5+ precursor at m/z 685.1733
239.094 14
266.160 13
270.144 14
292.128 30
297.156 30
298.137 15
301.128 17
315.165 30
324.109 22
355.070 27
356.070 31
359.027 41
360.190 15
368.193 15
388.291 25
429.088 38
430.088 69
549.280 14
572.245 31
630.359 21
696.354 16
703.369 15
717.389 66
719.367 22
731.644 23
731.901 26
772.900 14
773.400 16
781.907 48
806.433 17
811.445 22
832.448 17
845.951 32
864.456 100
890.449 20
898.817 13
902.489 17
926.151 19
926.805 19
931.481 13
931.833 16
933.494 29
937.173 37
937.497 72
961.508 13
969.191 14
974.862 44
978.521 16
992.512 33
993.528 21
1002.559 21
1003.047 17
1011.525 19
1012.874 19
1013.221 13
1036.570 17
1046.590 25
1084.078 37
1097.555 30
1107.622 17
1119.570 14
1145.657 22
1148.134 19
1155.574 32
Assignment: ALNSIIDVYHKYSLIKGNFHAVYRDDLKK isolated at M+1
Certainty: high
PTMs: none; Elemental formula: C158H246N42O43; Calculated monoisotopic mass: 3419.8354 Da; Intensity explained: 32%; Measured neutral mass: 3420.830 Da (M+1 peak); Order not fixed by the main ion series: A1-I5, V8-Y9, S13-L14, G17-H20, Y23-D26, L27-K29
Matched peaks:
239.094 14 none
266.160 13 none
270.144 14 none
292.128 30 none
297.156 30 int(LNS-H2O)
298.137 15 none
301.128 17 none
315.165 30 int(LNS)
324.109 22 none
355.070 27 none
356.070 31 none
359.027 41 none
360.190 15 none
368.193 15 b4-H2O+
388.291 25 y3+
429.088 38 none
430.088 69 none
549.280 14 none
572.245 31 none
630.359 21 none
696.354 16 none
703.369 15 none
717.389 66 none
719.367 22 none
731.644 23 none
731.901 26 none
772.900 14 y13-H2O++
773.400 16 y13-NH3++
781.907 48 y13++
806.433 17 none
811.445 22 y20+++
832.448 17 none
845.951 32 y14++
864.456 100 none
890.449 20 none
898.817 13 y22+++
902.489 17 y15++
926.151 19 none
926.805 19 none
931.481 13 none
931.833 16 none
933.494 29 none
937.173 37 y23+++
937.497 72 y7+
961.508 13 none
969.191 14 none
974.862 44 y24+++
978.521 16 none
992.512 33 none
993.528 21 none
1002.559 21 y17++
1003.047 17 none
1011.525 19 none
1012.874 19 none
1013.221 13 none
1036.570 17 y8+
1046.590 25 none
1084.078 37 y18++
1097.555 30 none
1107.622 17 y9+
1119.570 14 none
1145.657 22 none
1148.134 19 y19++
1155.574 32 none

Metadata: Sample origin: Homo sapiens. Conditions of this sample: clinical group: rheumatoid arthritis; material: CD14+ monocytes; method: LC-MS/MS Q Exactive. Digestion protease: trypsin. Note that fragmentation was by HCD.